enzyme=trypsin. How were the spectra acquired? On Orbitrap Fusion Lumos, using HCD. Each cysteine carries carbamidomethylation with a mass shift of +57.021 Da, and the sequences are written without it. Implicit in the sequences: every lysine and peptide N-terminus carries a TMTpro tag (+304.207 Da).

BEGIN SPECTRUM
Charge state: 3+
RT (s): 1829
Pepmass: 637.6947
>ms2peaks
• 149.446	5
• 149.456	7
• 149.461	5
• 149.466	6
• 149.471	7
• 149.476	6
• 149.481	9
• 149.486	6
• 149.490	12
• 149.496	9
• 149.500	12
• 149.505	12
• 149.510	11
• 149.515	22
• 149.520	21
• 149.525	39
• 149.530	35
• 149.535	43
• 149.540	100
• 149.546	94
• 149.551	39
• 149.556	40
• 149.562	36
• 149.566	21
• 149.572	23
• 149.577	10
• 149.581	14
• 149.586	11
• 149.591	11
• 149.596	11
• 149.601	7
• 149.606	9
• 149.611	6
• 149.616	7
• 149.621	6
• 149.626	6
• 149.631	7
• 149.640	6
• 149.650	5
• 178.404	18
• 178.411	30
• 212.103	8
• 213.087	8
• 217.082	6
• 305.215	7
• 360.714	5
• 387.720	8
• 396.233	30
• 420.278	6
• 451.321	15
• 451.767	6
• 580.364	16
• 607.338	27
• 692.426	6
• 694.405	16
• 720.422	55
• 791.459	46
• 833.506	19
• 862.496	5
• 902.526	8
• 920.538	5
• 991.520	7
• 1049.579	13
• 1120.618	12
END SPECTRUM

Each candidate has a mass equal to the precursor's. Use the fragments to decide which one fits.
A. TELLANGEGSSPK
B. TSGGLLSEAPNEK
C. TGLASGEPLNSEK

TSGGLLSEAPNEK, listed as B. The matched b and y ions number 1 for A, 12 for B and 4 for C.

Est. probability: 99%
Ions assigned:
720.422 b5
791.459 y4
396.233 y4^2+
607.338 b4
833.506 b6
580.364 y2
694.405 y3
451.321 y1
1049.579 b8
1120.618 b9
387.720 y4-17^2+
902.526 b7-18
305.215 whole tag
692.426 a5
862.496 y5
920.538 b7